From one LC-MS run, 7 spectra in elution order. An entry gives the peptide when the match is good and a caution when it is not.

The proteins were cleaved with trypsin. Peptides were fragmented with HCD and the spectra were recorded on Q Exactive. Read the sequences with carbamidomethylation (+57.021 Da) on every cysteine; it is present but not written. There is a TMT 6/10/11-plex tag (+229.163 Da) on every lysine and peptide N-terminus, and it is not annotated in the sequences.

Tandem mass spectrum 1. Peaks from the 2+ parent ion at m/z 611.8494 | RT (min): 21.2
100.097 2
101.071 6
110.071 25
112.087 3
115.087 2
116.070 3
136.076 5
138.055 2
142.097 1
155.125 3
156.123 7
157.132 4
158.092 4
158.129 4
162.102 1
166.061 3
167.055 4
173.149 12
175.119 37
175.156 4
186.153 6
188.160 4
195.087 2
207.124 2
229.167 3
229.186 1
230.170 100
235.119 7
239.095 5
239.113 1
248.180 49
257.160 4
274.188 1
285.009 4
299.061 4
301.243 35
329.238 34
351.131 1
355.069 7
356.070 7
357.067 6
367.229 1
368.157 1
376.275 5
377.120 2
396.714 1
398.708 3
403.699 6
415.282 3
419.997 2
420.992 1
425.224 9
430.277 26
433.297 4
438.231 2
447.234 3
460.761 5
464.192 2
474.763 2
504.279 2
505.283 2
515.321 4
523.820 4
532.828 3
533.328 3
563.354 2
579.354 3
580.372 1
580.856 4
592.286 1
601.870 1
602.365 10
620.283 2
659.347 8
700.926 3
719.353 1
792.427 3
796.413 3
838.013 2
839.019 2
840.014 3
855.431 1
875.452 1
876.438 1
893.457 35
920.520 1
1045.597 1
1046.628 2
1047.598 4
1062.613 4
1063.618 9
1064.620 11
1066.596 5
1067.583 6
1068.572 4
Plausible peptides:
1) VPHGGDGVVR picked at isotope +1, secure
Modifications: only the fixed ones; Share of listed intensity explained: 55%; Measured neutral mass: 1221.684 Da (M+1 peak); Order not shown by the fragments: G4-D6
Explained peaks: y1 at 175.119 | y2 at 274.188 | y4 at 430.277 | y7 at 659.347 | y8 at 796.413 | y8++ at 398.708 | y9 at 893.457 | y9++ at 447.234 | b1 at 329.238 | b3 at 563.354 | b6 at 792.427 | b6++ at 396.714 | b7++ at 425.224 | b8++ at 474.763 | b9 at 1047.598 | y1-NH3 at 158.092 | y2-NH3 at 257.160 | y9-H2O at 875.452 | y9-NH3 at 876.438 | y9-H2O++ at 438.231 | b4-H2O at 602.365 | a1 at 301.243 | int(PHGGD) at 464.192 | imm H at 110.071 | imm R-NH3 at 112.087 | cleaved tag at 230.170

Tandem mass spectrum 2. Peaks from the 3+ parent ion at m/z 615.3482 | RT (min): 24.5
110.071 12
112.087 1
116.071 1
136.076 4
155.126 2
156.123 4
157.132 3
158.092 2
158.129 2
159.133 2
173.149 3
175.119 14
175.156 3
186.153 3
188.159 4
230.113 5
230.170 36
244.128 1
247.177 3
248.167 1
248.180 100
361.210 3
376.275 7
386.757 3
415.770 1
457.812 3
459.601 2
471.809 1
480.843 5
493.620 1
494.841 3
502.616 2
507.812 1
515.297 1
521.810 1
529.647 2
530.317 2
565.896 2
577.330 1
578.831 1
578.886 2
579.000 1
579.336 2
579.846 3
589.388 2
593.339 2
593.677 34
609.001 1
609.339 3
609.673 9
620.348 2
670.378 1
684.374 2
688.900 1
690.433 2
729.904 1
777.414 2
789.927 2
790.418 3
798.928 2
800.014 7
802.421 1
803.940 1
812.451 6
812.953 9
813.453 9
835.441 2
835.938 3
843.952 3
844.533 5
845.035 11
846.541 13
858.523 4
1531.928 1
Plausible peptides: unassigned
Measured neutral mass: 1843.023 Da

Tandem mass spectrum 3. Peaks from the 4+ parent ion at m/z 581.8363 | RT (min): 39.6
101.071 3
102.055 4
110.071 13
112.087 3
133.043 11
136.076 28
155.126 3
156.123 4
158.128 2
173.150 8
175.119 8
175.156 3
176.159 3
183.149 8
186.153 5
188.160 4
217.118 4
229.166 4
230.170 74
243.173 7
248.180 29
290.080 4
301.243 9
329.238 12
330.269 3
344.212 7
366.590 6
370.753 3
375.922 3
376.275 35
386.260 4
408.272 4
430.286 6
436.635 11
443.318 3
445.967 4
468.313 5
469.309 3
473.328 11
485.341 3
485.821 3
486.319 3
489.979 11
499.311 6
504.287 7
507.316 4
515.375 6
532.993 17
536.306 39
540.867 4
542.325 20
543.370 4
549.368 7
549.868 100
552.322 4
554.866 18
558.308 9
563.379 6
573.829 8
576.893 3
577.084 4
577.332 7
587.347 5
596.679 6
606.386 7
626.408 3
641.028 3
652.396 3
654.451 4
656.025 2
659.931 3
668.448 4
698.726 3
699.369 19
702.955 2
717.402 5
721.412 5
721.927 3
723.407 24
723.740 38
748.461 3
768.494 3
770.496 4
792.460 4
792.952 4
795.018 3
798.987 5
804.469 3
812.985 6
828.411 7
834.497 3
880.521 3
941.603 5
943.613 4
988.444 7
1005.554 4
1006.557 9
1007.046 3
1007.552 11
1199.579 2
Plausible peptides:
1) VRPSVKPICEYCK picked at isotope +1, secure
Modifications: only the fixed ones; Share of listed intensity explained: 41%; Measured neutral mass: 2323.316 Da (M+1 peak); Order not shown by the fragments: P3-V5
Explained peaks: y1 at 376.275 | y2 at 536.306 | y3 at 699.369 | y4 at 828.411 | y5 at 988.444 | b1 at 329.238 | b2 at 485.341 | b2++ at 243.173 | b5 at 768.494 | b6++ at 563.379 | b6+++ at 375.922 | b7+++ at 408.272 | b8++ at 668.448 | b8+++ at 445.967 | b9++ at 748.461 | b9+++ at 499.311 | b10++ at 812.985 | b10+++ at 542.325 | b11+++ at 596.679 | b2-NH3 at 468.313 | b4-NH3 at 652.396 | b6-NH3++ at 554.866 | b8-NH3++ at 659.931 | b10-NH3++ at 804.469 | a1 at 301.243 | prec-H2O++++ at 577.084 | prec-NH3++++ at 577.332 | imm E at 102.055 | imm R-NH3 at 112.087 | imm C(cam) at 133.043 | imm Y at 136.076 | cleaved tag at 230.170

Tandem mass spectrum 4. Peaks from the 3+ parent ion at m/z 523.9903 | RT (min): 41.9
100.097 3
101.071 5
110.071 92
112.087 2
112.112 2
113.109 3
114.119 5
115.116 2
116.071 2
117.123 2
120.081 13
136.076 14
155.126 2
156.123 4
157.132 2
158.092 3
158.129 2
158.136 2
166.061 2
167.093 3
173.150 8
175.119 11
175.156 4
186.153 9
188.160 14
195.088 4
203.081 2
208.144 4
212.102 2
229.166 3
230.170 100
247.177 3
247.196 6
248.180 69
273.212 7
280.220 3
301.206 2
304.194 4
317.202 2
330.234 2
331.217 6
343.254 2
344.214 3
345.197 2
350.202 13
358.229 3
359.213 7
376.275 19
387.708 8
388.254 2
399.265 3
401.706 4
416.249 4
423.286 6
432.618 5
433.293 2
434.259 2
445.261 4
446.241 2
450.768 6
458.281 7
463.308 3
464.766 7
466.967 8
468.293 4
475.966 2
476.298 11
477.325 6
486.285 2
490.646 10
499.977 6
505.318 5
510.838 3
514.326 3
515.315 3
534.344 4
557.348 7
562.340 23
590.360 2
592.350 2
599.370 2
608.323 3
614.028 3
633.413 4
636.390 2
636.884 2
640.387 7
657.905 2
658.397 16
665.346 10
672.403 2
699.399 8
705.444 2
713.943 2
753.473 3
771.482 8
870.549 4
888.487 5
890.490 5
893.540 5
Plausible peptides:
1) EVVTLVHGEK picked at isotope +1, probable
Modifications: only the fixed ones; Share of listed intensity explained: 45%; Measured neutral mass: 1568.949 Da (M+1 peak); Order not shown by the fragments: none
Explained peaks: y1 at 376.275 | y2 at 505.318 | y3 at 562.340 | y4 at 699.399 | y4++ at 350.202 | b1 at 359.213 | b2 at 458.281 | b3 at 557.348 | b4 at 658.397 | b5 at 771.482 | b6 at 870.549 | y6-H2O at 893.540 | b4-H2O at 640.387 | b5-H2O at 753.473 | a1 at 331.217 | imm H at 110.071 | cleaved tag at 230.170

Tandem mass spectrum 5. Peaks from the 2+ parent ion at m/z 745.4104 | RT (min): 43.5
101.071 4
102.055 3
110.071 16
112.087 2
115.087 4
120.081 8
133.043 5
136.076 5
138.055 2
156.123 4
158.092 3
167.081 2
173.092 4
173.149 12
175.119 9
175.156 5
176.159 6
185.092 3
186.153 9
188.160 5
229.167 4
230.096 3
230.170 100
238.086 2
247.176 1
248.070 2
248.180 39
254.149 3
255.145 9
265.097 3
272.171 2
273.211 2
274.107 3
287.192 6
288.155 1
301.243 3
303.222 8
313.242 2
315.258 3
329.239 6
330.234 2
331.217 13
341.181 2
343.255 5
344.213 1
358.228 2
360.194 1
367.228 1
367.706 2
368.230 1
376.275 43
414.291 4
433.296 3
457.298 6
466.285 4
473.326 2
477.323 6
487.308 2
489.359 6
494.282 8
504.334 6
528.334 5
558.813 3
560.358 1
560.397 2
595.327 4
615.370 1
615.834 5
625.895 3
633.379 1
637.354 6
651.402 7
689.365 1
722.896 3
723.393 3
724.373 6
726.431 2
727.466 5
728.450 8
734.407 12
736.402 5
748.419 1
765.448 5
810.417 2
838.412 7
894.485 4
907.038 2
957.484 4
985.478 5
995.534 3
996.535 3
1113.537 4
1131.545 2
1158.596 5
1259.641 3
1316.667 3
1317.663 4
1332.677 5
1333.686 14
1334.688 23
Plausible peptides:
1) TYTENFQK picked at isotope +1, secure
Modifications: only the fixed ones; Share of listed intensity explained: 43%; Measured neutral mass: 1488.806 Da (M+1 peak); Order not shown by the fragments: none
Explained peaks: y1 at 376.275 | y2 at 504.334 | y3 at 651.402 | y4 at 765.448 | y5 at 894.485 | y6 at 995.534 | y7 at 1158.596 | b1 at 331.217 | b2 at 494.282 | b3 at 595.327 | b4 at 724.373 | b5 at 838.412 | b6 at 985.478 | b7 at 1113.537 | y2-NH3 at 487.308 | y4-NH3 at 748.419 | a1 at 303.222 | a2 at 466.285 | a5 at 810.417 | a6 at 957.484 | imm Q at 101.071 | imm E at 102.055 | imm F at 120.081 | imm Y at 136.076 | cleaved tag at 230.170 | y6 isotope at 996.535

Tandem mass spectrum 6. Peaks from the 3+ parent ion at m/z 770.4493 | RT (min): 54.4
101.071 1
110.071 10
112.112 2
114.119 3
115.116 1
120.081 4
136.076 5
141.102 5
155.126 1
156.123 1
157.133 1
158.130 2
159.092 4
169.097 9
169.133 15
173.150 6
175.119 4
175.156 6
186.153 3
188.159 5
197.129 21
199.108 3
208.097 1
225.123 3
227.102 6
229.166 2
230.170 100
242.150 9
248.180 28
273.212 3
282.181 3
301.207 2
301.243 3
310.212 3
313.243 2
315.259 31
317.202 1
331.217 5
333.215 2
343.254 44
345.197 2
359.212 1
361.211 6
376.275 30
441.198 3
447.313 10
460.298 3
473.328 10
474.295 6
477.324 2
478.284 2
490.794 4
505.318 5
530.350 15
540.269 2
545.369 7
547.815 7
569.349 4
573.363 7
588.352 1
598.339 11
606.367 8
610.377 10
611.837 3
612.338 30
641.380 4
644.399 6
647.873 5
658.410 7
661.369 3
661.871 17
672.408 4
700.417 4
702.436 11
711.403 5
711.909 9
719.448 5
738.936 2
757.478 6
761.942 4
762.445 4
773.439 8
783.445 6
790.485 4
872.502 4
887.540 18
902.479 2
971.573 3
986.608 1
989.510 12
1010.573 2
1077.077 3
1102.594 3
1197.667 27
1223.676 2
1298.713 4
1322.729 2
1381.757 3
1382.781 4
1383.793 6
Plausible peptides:
1) EKYTNEVVPALTEK picked at isotope +1, secure
Modifications: only the fixed ones; Share of listed intensity explained: 35%; Measured neutral mass: 2308.326 Da (M+1 peak); Order not shown by the fragments: K2-T4
Explained peaks: y1 at 376.275 | y2 at 505.318 | y3 at 606.367 | y4 at 719.448 | y5 at 790.485 | y6 at 887.540 | y7 at 986.608 | b1 at 359.212 | b4++ at 490.794 | b5++ at 547.815 | b6 at 1223.676 | b6++ at 612.338 | b7 at 1322.729 | b7++ at 661.871 | b8++ at 711.403 | y3-H2O at 588.352 | a1 at 331.217 | int(PAL) at 282.181 | imm Y at 136.076 | cleaved tag at 230.170 | b8++ isotope at 711.909

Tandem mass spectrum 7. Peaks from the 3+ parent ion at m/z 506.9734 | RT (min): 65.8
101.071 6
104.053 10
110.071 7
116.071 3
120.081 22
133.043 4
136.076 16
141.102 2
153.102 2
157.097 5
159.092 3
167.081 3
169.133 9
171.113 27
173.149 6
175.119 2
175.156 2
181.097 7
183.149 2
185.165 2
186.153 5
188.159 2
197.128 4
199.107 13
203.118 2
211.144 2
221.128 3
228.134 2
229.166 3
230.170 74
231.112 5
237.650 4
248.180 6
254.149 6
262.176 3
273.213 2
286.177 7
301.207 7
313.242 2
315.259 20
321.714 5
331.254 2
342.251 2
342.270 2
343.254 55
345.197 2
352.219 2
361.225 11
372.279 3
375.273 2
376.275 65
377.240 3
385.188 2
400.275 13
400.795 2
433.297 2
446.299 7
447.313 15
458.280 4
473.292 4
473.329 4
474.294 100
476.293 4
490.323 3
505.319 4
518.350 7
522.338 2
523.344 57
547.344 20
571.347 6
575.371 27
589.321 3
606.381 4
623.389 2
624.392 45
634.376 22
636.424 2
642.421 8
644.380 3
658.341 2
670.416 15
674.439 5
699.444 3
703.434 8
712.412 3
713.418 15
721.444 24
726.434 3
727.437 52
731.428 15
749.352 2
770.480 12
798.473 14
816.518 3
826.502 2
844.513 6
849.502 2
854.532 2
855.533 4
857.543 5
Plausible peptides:
1) IMPVGAPTFK, secure
Modifications: only the fixed ones; Share of listed intensity explained: 67%; Measured neutral mass: 1517.898 Da; Order not shown by the fragments: none
Explained peaks: y1 at 376.275 | y2 at 523.344 | y2++ at 262.176 | y3 at 624.392 | y4 at 721.444 | y4++ at 361.225 | y6 at 849.502 | b1 at 343.254 | b2 at 474.294 | b3 at 571.347 | b4 at 670.416 | b5 at 727.437 | b6 at 798.473 | y3-H2O at 606.381 | y4-H2O at 703.434 | y4-H2O++ at 352.219 | a1 at 315.259 | a2 at 446.299 | a4 at 642.421 | a5 at 699.444 | a6 at 770.480 | int(VG) at 157.097 | int(PV-CO) at 169.133 | int(PT-CO) at 171.113 | int(PT-H2O) at 181.097 | int(PV) at 197.128 | int(PT) at 199.107 | int(VGA) at 228.134 | int(PVG) at 254.149 | int(MPVG) at 385.188 | imm M at 104.053 | imm F at 120.081 | cleaved tag at 230.170